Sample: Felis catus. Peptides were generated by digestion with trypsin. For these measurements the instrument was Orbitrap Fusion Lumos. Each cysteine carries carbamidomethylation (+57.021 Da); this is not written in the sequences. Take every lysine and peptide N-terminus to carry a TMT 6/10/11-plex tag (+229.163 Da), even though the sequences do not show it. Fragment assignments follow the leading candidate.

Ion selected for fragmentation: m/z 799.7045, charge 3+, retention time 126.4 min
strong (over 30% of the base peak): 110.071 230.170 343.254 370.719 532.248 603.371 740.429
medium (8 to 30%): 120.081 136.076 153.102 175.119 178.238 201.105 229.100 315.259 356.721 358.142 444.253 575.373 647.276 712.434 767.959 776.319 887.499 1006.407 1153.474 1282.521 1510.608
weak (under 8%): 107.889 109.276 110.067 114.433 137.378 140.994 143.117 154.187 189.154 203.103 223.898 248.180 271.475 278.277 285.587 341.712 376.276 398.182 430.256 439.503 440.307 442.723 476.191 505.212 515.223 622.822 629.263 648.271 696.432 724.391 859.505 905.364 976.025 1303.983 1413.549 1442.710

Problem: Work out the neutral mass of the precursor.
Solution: 2396.092 Da [(m/z − 1.00728) × 3].

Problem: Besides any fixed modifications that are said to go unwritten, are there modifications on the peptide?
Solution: None.

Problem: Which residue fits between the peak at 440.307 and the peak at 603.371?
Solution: Peak-to-peak difference 163.064; matches tyrosine (Y), residue mass 163.063.

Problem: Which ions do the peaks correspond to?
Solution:
- y1+ +R, 175.12
- y4+ +NQD, 532.25
- y5+ +D, 647.28
- y6+ +E, 776.32
- y7+ +E, 905.36
- y8+ +T, 1006.41
- y9+ +F, 1153.47
- y10+ +E, 1282.52
- y11+ +M, 1413.55
- y12+ +P, 1510.61
- b1+ +I, 343.25
- b2+ +P, 440.31
- b3+ +Y, 603.37
- b4+ +H, 740.43
- b4++, 370.72
- b5+ +F, 887.50
- b5++, 444.25
- b8++ +PME, 622.82
- y4-NH3+, 515.22
- y5-H2O+, 629.26
- a1+, 315.26
- a3+, 575.37
- a4+, 712.43
- a5+, 859.51
- internal PM-CO, 201.11
- internal PM, 229.10
- internal PME, 358.14
- internal PYH, 398.18
- internal FPME, 505.21
- immonium H, 110.07
- immonium F, 120.08
- immonium Y, 136.08
- whole tag, 230.17

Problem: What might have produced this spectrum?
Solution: IPYHFPMEFTEEDNQDR [99%]

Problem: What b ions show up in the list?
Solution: b1, b2, b3, b4, b5 and b8.